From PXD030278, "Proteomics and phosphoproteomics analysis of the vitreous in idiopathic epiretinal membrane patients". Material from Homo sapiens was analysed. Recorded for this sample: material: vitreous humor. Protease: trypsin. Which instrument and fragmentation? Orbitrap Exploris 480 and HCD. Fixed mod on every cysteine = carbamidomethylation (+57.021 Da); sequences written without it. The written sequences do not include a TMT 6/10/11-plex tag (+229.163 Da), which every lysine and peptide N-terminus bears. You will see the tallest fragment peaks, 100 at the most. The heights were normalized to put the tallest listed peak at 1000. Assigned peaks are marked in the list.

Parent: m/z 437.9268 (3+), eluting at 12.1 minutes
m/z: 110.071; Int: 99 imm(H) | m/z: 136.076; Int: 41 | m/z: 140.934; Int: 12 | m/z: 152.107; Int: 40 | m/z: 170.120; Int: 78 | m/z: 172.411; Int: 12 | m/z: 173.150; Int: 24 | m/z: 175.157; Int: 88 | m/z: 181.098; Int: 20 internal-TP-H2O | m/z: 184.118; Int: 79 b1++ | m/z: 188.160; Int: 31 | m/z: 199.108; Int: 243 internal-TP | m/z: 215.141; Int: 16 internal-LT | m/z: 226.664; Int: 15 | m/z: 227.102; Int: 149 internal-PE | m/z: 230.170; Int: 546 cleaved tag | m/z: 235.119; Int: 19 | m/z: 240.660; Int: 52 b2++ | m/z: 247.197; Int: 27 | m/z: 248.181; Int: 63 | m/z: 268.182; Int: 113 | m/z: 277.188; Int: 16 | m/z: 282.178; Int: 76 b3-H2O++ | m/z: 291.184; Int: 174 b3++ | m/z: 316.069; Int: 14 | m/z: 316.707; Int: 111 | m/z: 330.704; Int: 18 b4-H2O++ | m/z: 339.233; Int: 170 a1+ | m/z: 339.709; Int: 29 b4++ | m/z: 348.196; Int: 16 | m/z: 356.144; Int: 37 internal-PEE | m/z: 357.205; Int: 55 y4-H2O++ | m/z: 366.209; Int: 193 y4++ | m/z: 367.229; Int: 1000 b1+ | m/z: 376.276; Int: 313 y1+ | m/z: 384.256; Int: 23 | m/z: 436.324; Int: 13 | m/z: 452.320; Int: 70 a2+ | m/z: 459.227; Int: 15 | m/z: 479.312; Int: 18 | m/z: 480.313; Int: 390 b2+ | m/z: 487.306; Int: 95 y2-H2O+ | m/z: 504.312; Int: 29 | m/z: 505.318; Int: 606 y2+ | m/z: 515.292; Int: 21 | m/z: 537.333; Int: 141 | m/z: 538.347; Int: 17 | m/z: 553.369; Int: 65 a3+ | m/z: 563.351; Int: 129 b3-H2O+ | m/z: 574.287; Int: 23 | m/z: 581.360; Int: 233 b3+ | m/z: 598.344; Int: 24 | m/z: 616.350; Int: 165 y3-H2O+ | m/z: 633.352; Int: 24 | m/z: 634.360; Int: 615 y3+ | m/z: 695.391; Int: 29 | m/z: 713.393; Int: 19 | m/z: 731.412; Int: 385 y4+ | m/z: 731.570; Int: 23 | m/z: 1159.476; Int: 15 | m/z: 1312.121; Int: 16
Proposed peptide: HLTPEEK
Confidence: very strong, 99%
Modified residues: only the fixed ones
Molecular formula: C53[13C]8H100N12[15N]2O17
Mass error: -1.1 ppm
Explained intensity: 84%
Bonds covered: 6 of 6
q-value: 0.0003
Observed mass: 1310.759 Da
Specificity: one end was not made by the enzyme
Residues whose order the peaks leave open: none